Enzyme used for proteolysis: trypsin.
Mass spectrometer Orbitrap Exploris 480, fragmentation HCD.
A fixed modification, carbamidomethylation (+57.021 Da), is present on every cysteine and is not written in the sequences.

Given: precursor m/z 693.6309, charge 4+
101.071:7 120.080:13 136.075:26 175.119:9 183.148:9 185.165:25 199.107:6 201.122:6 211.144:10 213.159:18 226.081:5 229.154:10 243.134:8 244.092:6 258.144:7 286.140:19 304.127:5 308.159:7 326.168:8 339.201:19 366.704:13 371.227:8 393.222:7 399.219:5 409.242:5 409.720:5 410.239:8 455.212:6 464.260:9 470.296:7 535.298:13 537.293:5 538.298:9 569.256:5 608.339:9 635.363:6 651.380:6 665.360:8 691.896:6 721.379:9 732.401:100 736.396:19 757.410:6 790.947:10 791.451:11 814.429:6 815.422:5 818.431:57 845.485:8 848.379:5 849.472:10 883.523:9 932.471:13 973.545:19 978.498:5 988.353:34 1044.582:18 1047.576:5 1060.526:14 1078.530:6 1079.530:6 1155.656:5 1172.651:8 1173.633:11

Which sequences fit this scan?
VLSAVTDAGYTIPTPIQAGAIPFALER
Reliability: firm

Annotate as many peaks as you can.
- 175.12: y1
- 732.40: y6
- 366.70: y6++
- 845.49: y7
- 973.55: y9
- 1044.58: y10
- 1172.65: y11
- 691.90: y13++
- 790.95: y15++
- 213.16: b2
- 371.23: b4
- 470.30: b5
- 757.41: b8
- 814.43: b9
- 1078.53: b11
- 1060.53: b11-H2O
- 185.17: a2
- 183.15: int. IP-CO
- 199.11: int. PT
- 201.12: int. LS
- 211.14: int. IP
- 243.13: int. LE
- 244.09: int. DAG
- 258.14: int. SAV
- 339.20: int. PIQ
- 409.24: int. IPTP
- 410.24: int. PIQA
- 538.30: int. PIQAGA
- 608.34: int. PTPIQA
- 101.07: Q immonium
- 120.08: F immonium
- 136.08: Y immonium
- 791.45: y15++ 13C
- 1079.53: b11 13C

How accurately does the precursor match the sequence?
The calculated m/z is 693.6299, so the error is +1.4 ppm.

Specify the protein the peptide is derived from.
DEAD-box ATP-dependent RNA helicase RhpA (A4U53_18400, A0A179BU31, Rhizobium leguminosarum), residues 19 to 45 (other genes whose proteins hold it: 11).

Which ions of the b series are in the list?
b2, b4, b5, b8, b9 and b11.

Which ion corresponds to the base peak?
It is y6 at m/z 732.401: the last 6 residues (PFALER), charge 1+.